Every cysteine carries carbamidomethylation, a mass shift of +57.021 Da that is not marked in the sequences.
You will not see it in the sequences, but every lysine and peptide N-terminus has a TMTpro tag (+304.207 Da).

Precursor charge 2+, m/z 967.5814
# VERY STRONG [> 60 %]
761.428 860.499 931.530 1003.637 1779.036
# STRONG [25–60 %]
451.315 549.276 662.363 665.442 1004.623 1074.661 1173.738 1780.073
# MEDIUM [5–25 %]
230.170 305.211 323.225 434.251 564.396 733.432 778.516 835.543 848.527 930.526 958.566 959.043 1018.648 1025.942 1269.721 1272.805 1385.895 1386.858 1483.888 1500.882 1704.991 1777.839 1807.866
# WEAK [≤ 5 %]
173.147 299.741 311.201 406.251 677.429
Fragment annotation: 451.315 = y1, 564.396 = y2, 665.442 = y3, 835.543 = y5, 1003.637 = y7, 1074.661 = y8, 1173.738 = y9, 1272.805 = y10, 1385.895 = y11, 434.251 = b1, 549.276 = b2, 662.363 = b3, 761.428 = b4, 860.499 = b5, 931.530 = b6, 1269.721 = b10, 1483.888 = y12-NH3, 733.432 = a4, 958.566 = p-H2O²⁺, 305.211 = intact tag
Leading candidate: EDLVVAPAGITLK 99%
Modified residues: only the fixed ones; Molecular formula: C76[13C]14H154N16[15N]4O25; Error: -13.6 ppm; Intensity explained: 70%

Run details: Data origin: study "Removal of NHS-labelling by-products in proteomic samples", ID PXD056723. Species in the dataset: Homo sapiens and Bos taurus. Sample details: strain: Expi293; material: cell line tryptic peptides; treatment: Tris quench. Protein digestion was performed with trypsin. The measurements used Orbitrap Ascend as the mass spectrometer and HCD for fragmentation.